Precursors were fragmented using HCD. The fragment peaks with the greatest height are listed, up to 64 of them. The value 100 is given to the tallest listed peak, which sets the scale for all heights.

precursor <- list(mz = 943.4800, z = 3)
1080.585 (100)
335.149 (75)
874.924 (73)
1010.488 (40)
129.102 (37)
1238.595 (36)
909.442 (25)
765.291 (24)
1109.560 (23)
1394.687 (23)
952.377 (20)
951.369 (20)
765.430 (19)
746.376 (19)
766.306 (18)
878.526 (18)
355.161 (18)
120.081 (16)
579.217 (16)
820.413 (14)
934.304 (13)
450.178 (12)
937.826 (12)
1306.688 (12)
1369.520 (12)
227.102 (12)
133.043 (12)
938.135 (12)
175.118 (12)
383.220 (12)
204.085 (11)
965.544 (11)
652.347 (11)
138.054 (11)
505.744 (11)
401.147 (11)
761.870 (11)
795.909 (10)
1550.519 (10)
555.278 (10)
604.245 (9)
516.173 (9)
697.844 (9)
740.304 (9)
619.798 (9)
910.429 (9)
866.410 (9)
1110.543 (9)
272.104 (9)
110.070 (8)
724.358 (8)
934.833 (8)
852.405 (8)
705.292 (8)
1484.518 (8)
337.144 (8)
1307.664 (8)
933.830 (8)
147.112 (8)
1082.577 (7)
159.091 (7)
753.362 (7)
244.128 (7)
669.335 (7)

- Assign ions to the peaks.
  147.112 y1 +K | 724.358 y5 | 852.405 y6 +Q | 909.442 y7 +G | 1010.488 y8 +T | 505.744 y8^2 | 1109.560 y9 +V | 555.278 y9^2 | 1238.595 y10 +E | 619.798 y10^2 | 669.335 y11^2 +V | 1394.687 y12 +G | 697.844 y12^2 | 761.870 y13^2 +Q | 874.924 y15^2 +PE | 652.347 b6 | 765.430 b7 +L | 383.220 b7^2 | 878.526 b8 +L | 965.544 b9 +S | 1080.585 b10 +D | 1306.688 b12 +PE | 746.376 b14^2 +QG | 795.909 b15^2 +V | 129.102 y1-H2O | 753.362 y13-NH3^2 | 866.410 y15-NH3^2 | 227.102 internal-PE | 355.161 internal-PEQ

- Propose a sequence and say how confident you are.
  RQGPVNLLSDPEQGVEVTGQYEREK
Reliability: 99%

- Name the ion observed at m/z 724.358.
  mz=724.358; ion=y5; description=the last 5 residues (YEREK), charge 1+

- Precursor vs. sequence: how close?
  Since the calculated m/z is 943.4773, the error works out to +2.9 ppm.

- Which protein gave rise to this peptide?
  Inter-alpha-trypsin inhibitor heavy chain H4 (ITIH4, Q14624), residues 753 to 777.